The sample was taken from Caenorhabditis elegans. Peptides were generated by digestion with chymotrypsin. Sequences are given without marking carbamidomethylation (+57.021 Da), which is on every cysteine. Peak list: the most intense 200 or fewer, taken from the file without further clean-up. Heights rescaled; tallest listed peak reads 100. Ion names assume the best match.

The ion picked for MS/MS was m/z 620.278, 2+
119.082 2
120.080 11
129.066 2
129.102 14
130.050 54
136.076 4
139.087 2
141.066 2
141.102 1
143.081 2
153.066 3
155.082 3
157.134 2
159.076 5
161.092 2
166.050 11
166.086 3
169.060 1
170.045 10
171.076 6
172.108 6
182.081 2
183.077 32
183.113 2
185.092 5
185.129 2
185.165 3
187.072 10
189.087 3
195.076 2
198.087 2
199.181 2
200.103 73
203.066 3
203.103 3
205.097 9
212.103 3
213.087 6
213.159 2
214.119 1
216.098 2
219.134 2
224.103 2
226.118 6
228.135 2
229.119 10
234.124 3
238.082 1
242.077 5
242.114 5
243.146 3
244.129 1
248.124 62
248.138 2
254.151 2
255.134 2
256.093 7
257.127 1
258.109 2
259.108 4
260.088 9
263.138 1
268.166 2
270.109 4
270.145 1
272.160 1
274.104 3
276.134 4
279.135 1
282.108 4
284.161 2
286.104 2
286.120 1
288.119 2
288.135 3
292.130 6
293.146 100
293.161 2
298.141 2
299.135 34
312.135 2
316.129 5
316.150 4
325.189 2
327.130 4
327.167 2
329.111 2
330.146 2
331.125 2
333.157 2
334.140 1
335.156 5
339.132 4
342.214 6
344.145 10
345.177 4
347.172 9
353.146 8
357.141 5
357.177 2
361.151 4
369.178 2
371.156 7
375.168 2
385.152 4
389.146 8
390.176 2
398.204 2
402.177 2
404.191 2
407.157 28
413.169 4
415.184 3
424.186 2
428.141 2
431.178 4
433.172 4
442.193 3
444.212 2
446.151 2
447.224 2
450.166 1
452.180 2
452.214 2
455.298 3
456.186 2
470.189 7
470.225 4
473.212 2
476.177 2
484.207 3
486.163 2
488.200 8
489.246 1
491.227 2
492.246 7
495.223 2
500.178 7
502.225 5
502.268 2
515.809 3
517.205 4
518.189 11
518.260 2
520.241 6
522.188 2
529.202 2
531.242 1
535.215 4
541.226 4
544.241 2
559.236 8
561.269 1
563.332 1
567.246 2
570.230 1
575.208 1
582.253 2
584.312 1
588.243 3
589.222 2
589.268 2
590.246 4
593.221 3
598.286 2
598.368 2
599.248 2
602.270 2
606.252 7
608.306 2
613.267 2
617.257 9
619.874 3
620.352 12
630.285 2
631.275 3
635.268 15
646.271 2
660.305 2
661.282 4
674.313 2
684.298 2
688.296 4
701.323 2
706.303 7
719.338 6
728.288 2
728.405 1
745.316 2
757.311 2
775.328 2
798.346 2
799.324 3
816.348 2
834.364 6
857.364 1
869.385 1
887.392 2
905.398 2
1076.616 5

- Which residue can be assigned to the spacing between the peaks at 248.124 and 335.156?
  Gap: 87.032 | Match: serine (S) | Residue mass: 87.032

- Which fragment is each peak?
  y2 (248.124), y3 (335.156), b2 (200.103), b3 (347.172), b4 (404.191), b5 (491.227), b6 (606.252), b7 (719.338), b8 (834.364), b9 (905.398), y1-H2O (129.066), y1-NH3 (130.050), b2-NH3 (183.077), b3-NH3 (330.146), b5-H2O (473.212), b6-H2O (588.243), b6-NH3 (589.222), b7-H2O (701.323), b8-H2O (816.348), b9-H2O (887.392), a2 (172.108), internal GSD-H2O (242.077), internal DAS-H2O (256.093), internal GSD (260.088), internal DAS (274.104), internal FGS (292.130), internal SDL-H2O (298.141), internal SDL (316.150), internal QFG (333.157), internal DLD (344.145), internal FGSD (407.157), internal DLDA (415.184), internal SDLD (431.178), immonium F (120.080)

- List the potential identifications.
  AQFGSDLDASTQ
Match confidence: 0.99

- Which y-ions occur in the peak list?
  y2 and y3.

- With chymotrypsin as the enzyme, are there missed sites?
  2; cleavage was missed after F3 and L7.

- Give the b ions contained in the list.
  b2, b3, b4, b5, b6, b7, b8 and b9.